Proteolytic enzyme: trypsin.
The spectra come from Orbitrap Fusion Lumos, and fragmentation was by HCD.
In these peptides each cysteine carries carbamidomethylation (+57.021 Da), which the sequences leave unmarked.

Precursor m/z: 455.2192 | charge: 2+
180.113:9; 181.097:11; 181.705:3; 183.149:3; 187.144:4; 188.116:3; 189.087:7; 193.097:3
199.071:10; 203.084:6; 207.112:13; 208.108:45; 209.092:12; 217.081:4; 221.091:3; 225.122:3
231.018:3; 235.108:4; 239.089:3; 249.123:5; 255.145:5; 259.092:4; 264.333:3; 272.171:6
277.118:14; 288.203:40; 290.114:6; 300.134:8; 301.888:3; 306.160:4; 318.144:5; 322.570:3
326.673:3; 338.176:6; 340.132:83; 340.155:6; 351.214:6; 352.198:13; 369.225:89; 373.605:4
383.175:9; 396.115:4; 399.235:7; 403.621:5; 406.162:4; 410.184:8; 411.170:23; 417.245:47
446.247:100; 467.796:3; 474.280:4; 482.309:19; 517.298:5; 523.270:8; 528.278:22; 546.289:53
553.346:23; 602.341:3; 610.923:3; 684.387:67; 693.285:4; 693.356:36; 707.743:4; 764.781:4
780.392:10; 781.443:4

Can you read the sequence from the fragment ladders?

The precursor sits at m/z 455.2192 with charge 2+, so the neutral mass is 908.424 Da.

y ions in order from the C-terminus, measured from water plus a proton (19.018):
y2 288.203: +269.185 = a mass that would fit L/I + R
y3 417.245: +129.042 = E
y4 546.289: +129.044 = E
y5 693.356: +147.067 = F
y6 780.392: +87.036 = S
The gap from the last y ion to the whole peptide (MH+) is 129.04, which corresponds to E

So far the sequence reads ESFEE<269.185>, with masses in place of the unread parts.

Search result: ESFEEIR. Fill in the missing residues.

IR weighs 269.185, for the gap of 269.185.
Total: 908.424 Da calculated, 908.424 Da from the precursor.

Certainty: almost certain
Identified fragments: a2 at 189.087, b2-H2O at 199.071, b2 at 217.081, y2 at 288.203, y5-H2O^2+ at 338.176, y3-H2O at 399.235, int. FEE at 406.162, y3 at 417.245, y4-H2O at 528.278, y4 at 546.289, y5 at 693.356, y6 at 780.392
Probable co-eluting peptide: QPMAIPPR (2+), giving y2 at 272.171, y3 at 369.225, y4 at 482.309, y5 at 553.346, y6 at 684.387, y7 at 781.443